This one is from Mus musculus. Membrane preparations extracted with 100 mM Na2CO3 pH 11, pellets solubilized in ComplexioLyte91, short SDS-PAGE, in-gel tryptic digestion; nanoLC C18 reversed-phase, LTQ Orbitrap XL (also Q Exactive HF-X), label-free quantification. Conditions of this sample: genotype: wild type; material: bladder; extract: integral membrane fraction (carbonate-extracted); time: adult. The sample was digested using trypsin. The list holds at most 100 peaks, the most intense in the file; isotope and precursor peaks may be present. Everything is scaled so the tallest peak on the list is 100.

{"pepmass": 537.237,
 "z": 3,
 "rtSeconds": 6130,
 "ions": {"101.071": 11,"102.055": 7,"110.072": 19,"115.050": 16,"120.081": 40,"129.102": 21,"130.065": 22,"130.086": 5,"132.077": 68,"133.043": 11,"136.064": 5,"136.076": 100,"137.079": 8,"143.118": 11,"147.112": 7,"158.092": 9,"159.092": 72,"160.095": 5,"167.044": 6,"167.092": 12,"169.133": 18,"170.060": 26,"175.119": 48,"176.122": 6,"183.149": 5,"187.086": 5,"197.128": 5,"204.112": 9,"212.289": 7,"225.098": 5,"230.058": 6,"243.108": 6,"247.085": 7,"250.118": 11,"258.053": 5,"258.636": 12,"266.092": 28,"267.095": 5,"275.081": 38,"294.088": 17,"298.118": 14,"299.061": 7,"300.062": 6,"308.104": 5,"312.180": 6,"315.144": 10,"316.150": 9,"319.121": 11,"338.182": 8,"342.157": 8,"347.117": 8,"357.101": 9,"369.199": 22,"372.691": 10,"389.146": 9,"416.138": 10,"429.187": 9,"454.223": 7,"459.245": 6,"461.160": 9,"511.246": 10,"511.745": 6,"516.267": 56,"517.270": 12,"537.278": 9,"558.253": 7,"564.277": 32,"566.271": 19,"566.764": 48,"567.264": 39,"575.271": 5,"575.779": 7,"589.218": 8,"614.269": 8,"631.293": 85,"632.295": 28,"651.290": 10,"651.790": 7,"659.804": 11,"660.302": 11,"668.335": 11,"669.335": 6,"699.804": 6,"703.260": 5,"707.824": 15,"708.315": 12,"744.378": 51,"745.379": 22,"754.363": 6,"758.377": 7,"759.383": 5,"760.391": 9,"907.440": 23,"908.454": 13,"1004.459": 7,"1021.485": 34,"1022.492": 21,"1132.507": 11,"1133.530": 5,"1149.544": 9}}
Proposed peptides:
- NC[+57.0215]WQNYLDFH[+57.0215]R	0.75
- other	0.25
Neutral mass: 1608.689 Da
Explained peaks:
- imm(Y), 136.076
- y4, 631.293
- imm(W), 159.092
- y3, 516.267
- y5, 744.378
- y8-NH3^2, 566.764
- y1, 175.119
- imm(F), 120.081
- y8-NH3^2 isotope, 567.264
- b2, 275.081
- y7, 1021.485
- y4 isotope, 632.295
- y6, 907.440
- y2, 369.199
- y5 isotope, 745.379
- y7 isotope, 1022.492
- imm(H), 110.072
- y8-H2O^2, 566.271
- y3^2, 258.636
- y3 isotope, 517.270
- imm(C(cam)), 133.043
- C[+57.0215]W-CO internal, 319.121
- y8-NH3, 1132.507
- y9-NH3^2, 659.804
- imm(Q), 101.071
- y9-NH3^2 isotope, 660.302
- y7^2, 511.246
- y5^2, 372.691
- WQ internal, 315.144
- y1-NH3, 158.092
- y8, 1149.544
- b3, 461.160
- WQN internal, 429.187
- imm(Y) isotope, 137.079
- b4, 589.218
- y4-NH3, 614.269
- FH[+57.0215] internal, 342.157
- C[+57.0215]W internal, 347.117
- a2, 247.085
- y6^2, 454.223
- y7-NH3, 1004.459
- y7^2 isotope, 511.745
- y1 isotope, 176.122
- QN internal, 243.108
- b5, 703.260
- imm(W) isotope, 160.095
- b2-NH3, 258.053
- y8^2, 575.271